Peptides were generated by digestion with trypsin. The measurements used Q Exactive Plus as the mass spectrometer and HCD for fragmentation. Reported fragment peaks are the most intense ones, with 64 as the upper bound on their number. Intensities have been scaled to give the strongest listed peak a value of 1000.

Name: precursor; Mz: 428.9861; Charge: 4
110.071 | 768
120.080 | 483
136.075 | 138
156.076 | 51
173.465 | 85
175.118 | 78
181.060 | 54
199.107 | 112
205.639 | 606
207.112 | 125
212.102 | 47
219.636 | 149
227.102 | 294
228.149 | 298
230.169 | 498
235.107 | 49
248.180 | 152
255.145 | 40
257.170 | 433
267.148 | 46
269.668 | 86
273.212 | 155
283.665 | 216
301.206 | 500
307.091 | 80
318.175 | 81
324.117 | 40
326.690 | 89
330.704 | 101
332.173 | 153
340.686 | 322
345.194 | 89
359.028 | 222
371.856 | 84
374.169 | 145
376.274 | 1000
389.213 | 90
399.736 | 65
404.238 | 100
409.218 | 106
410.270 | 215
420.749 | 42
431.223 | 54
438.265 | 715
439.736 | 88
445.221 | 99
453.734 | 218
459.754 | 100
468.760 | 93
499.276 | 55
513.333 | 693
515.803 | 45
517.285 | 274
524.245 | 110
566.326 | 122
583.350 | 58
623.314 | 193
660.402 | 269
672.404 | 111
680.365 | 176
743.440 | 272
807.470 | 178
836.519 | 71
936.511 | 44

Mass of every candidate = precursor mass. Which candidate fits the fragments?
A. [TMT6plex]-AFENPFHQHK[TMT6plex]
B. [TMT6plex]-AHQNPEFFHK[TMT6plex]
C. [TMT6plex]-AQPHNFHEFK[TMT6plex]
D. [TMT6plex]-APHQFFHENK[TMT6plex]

Select B ([TMT6plex]-AHQNPEFFHK[TMT6plex]).

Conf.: secure, 99%
Assigned peaks: 376.274 [y1], 513.333 [y2], 257.170 [y2 2+], 660.402 [y3], 330.704 [y3 2+], 807.470 [y4], 404.238 [y4 2+], 936.511 [y5], 468.760 [y5 2+], 517.285 [y6 2+], 345.194 [y6 3+], 301.206 [b1], 438.265 [b2], 219.636 [b2 2+], 566.326 [b3], 283.665 [b3 2+], 680.365 [b4], 340.686 [b4 2+], 389.213 [b5 2+], 453.734 [b6 2+], 459.754 [y5-H2O 2+], 332.173 [b4-NH3 2+], 445.221 [b6-NH3 2+], 273.212 [a1], 410.270 [a2], 199.107 [int PE-CO], 212.102 [int NP], 227.102 [int PE], 374.169 [int PEF], 110.071 [imm. H], 120.080 [imm. F], 230.169 [whole tag]